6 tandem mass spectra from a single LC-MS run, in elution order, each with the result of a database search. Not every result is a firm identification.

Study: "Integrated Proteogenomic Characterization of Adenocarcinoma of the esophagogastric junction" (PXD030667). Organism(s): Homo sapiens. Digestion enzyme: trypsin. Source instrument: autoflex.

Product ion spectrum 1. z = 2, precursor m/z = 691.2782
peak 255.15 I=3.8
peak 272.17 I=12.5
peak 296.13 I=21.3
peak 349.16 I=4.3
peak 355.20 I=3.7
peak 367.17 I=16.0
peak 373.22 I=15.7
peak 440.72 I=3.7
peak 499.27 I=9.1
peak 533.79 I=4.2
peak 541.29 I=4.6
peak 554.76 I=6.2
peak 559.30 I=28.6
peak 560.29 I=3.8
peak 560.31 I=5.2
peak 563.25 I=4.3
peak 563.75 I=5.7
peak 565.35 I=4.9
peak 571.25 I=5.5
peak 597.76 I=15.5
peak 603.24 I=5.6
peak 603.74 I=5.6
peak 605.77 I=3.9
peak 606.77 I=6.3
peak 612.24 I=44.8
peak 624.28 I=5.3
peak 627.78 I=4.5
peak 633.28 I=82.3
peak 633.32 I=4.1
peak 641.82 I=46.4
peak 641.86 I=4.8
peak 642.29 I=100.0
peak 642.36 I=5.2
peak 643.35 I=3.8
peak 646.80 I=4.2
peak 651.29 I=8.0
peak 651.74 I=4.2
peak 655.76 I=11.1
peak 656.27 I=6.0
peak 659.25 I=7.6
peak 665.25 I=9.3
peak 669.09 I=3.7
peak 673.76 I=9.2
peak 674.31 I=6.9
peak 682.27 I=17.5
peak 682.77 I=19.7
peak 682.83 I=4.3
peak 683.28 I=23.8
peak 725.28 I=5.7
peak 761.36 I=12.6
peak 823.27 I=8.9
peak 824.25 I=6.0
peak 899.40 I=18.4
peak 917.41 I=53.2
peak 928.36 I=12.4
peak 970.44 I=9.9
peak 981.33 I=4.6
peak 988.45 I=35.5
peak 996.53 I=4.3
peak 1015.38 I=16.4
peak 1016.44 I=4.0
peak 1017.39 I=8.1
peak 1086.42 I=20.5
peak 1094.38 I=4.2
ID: ASHASS[Phospho]SDWTPR
Confidence in the match: fairly confident, 85%
Not ruled out: ASHAS[Phospho]SSDWTPR, doubtful, 10%
PTMs: phosphorylation on S6
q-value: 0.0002
Measured neutral mass: 1380.542 Da
Annotated peaks (top candidate):
| m/z | ion |
|---|---|
| 255.15 | y2-17 |
| 272.17 | y2 |
| 296.13 | b3 |
| 349.16 | b4-18 |
| 367.17 | b4 |
| 373.22 | y3 |
| 541.29 | y4-18 |
| 559.30 | y4 |
| 563.25 | y10-98^2 |
| 563.75 | y10-98^2 M+1 |
| 603.24 | y10-18^2 |
| 603.74 | y10-17^2 |
| 606.77 | y11-98^2 |
| 612.24 | y10^2 |
| 642.29 | precursor-98^2 |
| 655.76 | y11^2 |
| 674.31 | y5 |
| 682.27 | precursor-18^2 |
| 682.77 | precursor-17^2 |
| 725.28 | b8-98 |
| 761.36 | y6 |
| 917.41 | y8-98 |
| 928.36 | y7 |
| 988.45 | y9-98 |
| 1015.38 | y8 |
| 1086.42 | y9 |

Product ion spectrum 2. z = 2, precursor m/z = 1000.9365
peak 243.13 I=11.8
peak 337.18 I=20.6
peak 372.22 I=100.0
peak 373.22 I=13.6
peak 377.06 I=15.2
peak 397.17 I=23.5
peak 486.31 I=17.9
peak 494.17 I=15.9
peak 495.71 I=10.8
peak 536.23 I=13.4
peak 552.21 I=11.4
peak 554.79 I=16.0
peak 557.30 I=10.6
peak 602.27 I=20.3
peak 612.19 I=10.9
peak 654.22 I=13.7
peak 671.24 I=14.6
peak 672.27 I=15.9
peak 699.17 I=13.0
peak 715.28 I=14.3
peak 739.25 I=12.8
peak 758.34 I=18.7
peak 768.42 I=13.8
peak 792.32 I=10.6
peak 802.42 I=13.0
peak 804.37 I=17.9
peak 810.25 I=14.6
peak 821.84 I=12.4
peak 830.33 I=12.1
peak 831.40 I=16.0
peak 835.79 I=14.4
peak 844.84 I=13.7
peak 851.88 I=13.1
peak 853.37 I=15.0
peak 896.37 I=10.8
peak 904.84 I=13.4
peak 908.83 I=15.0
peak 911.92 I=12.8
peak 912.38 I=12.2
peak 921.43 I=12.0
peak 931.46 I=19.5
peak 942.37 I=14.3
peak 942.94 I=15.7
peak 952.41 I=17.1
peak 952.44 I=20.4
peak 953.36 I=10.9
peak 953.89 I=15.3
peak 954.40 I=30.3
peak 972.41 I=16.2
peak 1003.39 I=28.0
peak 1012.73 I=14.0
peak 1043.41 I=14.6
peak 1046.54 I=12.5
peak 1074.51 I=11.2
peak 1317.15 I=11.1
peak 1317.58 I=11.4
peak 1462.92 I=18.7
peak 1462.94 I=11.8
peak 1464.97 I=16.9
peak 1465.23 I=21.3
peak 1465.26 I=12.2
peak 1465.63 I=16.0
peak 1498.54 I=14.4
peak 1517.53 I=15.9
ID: IESS[Phospho]DSEEIETSELPQK
Confidence in the match: doubtful, 35%
Not ruled out: IES[Phospho]SDSEEIETSELPQK, doubtful, 20%; IESSDS[Phospho]EEIETSELPQK, doubtful, 10%; none of these, doubtful, 35%
Measured neutral mass: 1999.858 Da
Annotated peaks (top candidate):
| m/z | ion |
|---|---|
| 243.13 | b2 |
| 372.22 | y3 |
| 612.19 | b5 |
| 802.42 | y7 |
| 810.25 | b7-18 |
| 931.46 | y8 |
| 972.41 | b9-98 |
| 1498.54 | b13-18 |

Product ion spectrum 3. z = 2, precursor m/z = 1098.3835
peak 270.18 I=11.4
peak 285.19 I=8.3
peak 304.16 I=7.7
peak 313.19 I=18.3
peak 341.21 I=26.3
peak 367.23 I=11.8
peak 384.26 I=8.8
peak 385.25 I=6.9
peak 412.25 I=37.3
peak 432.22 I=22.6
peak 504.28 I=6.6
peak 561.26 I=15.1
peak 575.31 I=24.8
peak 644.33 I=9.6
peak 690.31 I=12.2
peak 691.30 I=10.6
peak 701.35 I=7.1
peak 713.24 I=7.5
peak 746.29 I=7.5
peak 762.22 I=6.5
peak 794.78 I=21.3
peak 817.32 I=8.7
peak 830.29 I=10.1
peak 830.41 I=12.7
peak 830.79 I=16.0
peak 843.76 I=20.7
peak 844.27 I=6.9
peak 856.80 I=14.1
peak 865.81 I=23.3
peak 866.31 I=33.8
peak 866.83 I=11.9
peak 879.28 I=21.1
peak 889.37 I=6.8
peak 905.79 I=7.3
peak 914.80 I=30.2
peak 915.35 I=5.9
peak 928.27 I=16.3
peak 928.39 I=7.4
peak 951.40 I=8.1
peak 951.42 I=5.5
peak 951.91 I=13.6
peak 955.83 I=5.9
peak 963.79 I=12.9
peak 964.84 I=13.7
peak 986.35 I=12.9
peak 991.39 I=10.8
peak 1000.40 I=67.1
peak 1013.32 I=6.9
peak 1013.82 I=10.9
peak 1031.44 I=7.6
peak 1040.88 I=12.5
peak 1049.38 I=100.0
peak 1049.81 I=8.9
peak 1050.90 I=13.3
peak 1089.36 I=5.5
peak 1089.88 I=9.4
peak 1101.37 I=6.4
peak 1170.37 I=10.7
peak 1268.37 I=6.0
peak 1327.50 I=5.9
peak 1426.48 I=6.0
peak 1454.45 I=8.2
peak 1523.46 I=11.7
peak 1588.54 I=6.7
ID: GLVAAYS[Phospho]GES[Phospho]DS[Phospho]EEEQER
Confidence in the match: confident, 99%
PTMs: phosphorylation on S7, phosphorylation on S10 and phosphorylation on S12
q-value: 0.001
Measured neutral mass: 2194.752 Da
Annotated peaks:
| m/z | ion |
|---|---|
| 270.18 | b3 |
| 304.16 | y2 |
| 341.21 | b4 |
| 384.26 | a5 |
| 412.25 | b5 |
| 432.22 | y3 |
| 561.26 | y4 |
| 575.31 | b6 |
| 644.33 | b7-98 |
| 690.31 | y5 |
| 701.35 | b8-98 |
| 762.22 | y12-98^2 |
| 830.41 | b9-98 |
| 843.76 | y13-98^2 |
| 879.28 | y14-98^2 |
| 914.80 | y15-98^2 |
| 928.27 | y14^2 |
| 928.39 | b9 |
| 963.79 | y15^2 |
| 986.35 | y7 |
| 1013.32 | y16^2 |
| 1013.82 | y16^2 M+1 |
| 1049.38 | precursor-98^2 |
| 1089.36 | precursor-18^2 |
| 1089.88 | precursor-17^2 |
| 1101.37 | y8 |
| 1170.37 | y9-98 |
| 1268.37 | y9 |
| 1454.45 | y11 |
| 1523.46 | y12-98 |

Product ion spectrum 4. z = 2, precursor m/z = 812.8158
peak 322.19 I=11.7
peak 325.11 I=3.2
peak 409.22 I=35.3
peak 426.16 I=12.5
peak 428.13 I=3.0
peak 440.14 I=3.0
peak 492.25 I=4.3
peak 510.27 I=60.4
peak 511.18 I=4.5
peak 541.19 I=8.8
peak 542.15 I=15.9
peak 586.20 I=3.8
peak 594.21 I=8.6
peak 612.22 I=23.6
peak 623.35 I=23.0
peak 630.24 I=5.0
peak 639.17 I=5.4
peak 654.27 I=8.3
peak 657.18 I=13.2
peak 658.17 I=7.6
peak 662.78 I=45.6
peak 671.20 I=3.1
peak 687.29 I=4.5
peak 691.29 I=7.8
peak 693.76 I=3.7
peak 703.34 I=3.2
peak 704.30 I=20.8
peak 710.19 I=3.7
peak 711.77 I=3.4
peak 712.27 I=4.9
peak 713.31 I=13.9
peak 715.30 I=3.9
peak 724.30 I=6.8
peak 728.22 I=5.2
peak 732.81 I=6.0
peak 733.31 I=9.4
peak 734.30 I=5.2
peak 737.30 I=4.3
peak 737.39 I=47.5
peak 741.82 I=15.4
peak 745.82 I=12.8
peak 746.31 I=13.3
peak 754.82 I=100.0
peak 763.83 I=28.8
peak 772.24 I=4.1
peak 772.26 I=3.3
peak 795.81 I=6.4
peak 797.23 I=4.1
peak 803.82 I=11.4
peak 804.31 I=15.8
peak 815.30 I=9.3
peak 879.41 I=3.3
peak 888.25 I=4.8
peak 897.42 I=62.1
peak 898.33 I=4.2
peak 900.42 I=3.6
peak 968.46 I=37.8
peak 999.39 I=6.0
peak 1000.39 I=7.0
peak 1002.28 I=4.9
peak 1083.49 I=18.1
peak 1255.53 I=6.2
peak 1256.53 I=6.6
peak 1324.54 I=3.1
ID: TTS[Phospho]GDDAC[Carbamidomethyl]NLTSFR
Confidence in the match: confident, 98%
PTMs: phosphorylation on S3 and carbamidomethylation on C8
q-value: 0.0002
Measured neutral mass: 1623.617 Da
Annotated peaks:
| m/z | ion |
|---|---|
| 322.19 | y2 |
| 409.22 | y3 |
| 492.25 | y4-18 |
| 510.27 | y4 |
| 542.15 | b5 |
| 623.35 | y5 |
| 630.24 | b7-98 |
| 639.17 | b6-18 |
| 657.18 | b6 |
| 662.78 | y12-98^2 |
| 710.19 | b7-18 |
| 711.77 | y12^2 |
| 712.27 | y12^2 M+1 |
| 713.31 | y13-98^2 |
| 728.22 | b7 |
| 737.39 | y6 |
| 763.83 | precursor-98^2 |
| 803.82 | precursor-18^2 |
| 804.31 | precursor-17^2 |
| 879.41 | y7-18 |
| 888.25 | b8 |
| 897.42 | y7 |
| 968.46 | y8 |
| 1002.28 | b9 |
| 1083.49 | y9 |
| 1255.53 | y11 |
| 1256.53 | y11 M+1 |
| 1324.54 | y12-98 |

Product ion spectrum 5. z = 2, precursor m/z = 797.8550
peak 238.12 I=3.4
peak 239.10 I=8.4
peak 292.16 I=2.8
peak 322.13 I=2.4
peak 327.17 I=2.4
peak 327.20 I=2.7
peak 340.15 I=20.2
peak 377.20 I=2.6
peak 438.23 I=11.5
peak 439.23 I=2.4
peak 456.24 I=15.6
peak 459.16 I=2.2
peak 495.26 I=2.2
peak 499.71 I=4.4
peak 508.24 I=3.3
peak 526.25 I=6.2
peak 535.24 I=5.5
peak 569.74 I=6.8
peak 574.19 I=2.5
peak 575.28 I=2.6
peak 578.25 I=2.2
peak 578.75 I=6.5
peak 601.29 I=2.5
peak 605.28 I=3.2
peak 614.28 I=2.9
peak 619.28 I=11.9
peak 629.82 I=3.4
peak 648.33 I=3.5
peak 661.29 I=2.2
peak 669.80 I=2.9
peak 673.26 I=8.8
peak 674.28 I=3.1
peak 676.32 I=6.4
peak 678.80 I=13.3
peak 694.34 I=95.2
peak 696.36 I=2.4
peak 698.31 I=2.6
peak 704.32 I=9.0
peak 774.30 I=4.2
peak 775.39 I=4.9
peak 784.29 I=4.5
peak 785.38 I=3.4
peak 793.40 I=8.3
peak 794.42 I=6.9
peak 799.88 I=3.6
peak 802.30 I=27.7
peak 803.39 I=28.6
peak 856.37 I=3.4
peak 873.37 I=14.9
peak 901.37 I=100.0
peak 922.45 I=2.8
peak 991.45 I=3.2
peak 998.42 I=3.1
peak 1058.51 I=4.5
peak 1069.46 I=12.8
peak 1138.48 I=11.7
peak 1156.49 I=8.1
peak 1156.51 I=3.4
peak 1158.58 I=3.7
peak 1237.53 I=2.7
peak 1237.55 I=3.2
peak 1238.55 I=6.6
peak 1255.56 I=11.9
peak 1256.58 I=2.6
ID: KYS[Phospho]DVEVPASVTGY
Confidence in the match: confident, 99%
PTMs: phosphorylation on S3
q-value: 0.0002
Measured neutral mass: 1593.695 Da
Termini: one end was not made by the enzyme
Annotated peaks:
| m/z | ion |
|---|---|
| 239.10 | y2 |
| 340.15 | y3 |
| 456.24 | internal PASVT |
| 459.16 | b3 |
| 499.71 | b8^2 |
| 508.24 | y5-18 |
| 526.25 | y5 |
| 535.24 | b9^2 |
| 569.74 | b10-18^2 |
| 574.19 | b4 |
| 575.28 | b5-98 |
| 578.75 | b10^2 |
| 619.28 | b11-18^2 |
| 629.82 | b12-98^2 |
| 669.80 | b12-18^2 |
| 673.26 | b5 |
| 678.80 | b12^2 |
| 694.34 | y7 |
| 698.31 | b13-18^2 |
| 704.32 | b6-98 |
| 774.30 | a6 |
| 775.39 | y8-18 |
| 784.29 | b6-18 |
| 793.40 | y8 |
| 802.30 | b6 |
| 803.39 | b7-98 |
| 873.37 | a7 |
| 901.37 | b7 |
| 922.45 | y9 |
| 998.42 | b8 |
| 1058.51 | b10-98 |
| 1069.46 | b9 |
| 1138.48 | b10-18 |
| 1156.49 | b10 |
| 1237.55 | b11-18 |
| 1255.56 | b11 |

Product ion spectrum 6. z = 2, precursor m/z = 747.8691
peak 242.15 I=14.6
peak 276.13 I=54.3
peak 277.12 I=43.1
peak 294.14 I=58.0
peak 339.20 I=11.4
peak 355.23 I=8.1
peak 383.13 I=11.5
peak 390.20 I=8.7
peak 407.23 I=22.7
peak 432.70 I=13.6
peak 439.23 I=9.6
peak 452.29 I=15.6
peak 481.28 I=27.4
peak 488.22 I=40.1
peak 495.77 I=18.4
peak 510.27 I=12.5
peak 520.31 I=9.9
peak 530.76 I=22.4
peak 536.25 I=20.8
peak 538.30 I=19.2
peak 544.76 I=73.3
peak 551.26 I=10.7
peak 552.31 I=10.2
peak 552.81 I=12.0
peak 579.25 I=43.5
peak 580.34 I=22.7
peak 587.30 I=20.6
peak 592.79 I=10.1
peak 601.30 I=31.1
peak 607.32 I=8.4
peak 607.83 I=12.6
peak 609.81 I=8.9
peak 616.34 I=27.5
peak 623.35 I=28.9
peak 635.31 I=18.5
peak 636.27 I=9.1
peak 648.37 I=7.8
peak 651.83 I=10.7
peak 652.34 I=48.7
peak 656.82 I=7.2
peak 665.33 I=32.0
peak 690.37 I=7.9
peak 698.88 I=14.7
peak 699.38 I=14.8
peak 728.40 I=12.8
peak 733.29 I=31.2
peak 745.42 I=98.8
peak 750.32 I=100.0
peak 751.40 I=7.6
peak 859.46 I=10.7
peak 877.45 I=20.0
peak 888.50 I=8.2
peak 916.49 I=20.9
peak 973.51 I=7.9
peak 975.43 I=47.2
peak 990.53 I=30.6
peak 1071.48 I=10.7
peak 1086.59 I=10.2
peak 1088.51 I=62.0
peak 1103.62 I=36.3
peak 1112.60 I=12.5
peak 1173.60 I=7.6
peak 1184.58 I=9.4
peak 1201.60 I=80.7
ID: SKS[Phospho]PVGNPQLIQF
Confidence in the match: tentative, 55%
Not ruled out: S[Phospho]KSPVGNPQLIQF, tentative, 40%
Measured neutral mass: 1493.724 Da
Annotated peaks (top candidate):
| m/z | ion |
|---|---|
| 242.15 | internal QL |
| 276.13 | y2-18 |
| 277.12 | y2-17 |
| 294.14 | y2 |
| 339.20 | internal PQL |
| 355.23 | internal QLI |
| 383.13 | b3 |
| 390.20 | y3-17 |
| 407.23 | y3 |
| 439.23 | b9-98^2 |
| 452.29 | internal PQLI |
| 481.28 | b5-98 |
| 488.22 | b9^2 |
| 495.77 | b10-98^2 |
| 520.31 | y4 |
| 536.25 | b10-17^2 |
| 538.30 | b6-98 |
| 544.76 | b10^2 |
| 551.26 | a5 |
| 552.31 | b11-98^2 |
| 552.81 | b11-98^2 M+1 |
| 579.25 | b5 |
| 580.34 | internal PQLIQ |
| 592.79 | b11-17^2 |
| 601.30 | b11^2 |
| 616.34 | b12-98^2 |
| 636.27 | b6 |
| 648.37 | y5 |
| 652.34 | b7-98 |
| 656.82 | b12-17^2 |
| 665.33 | b12^2 |
| 698.88 | precursor-98^2 |
| 699.38 | precursor-98^2 M+1 |
| 728.40 | y6-17 |
| 733.29 | b7-17 |
| 745.42 | y6 |
| 750.32 | b7 |
| 859.46 | y7 |
| 877.45 | b9-98 |
| 916.49 | y8 |
| 975.43 | b9 |
| 990.53 | b10-98 |
| 1071.48 | b10-17 |
| 1088.51 | b10 |
| 1103.62 | b11-98 |
| 1112.60 | y10 |
| 1173.60 | a11 |
| 1184.58 | b11-17 |
| 1201.60 | b11 |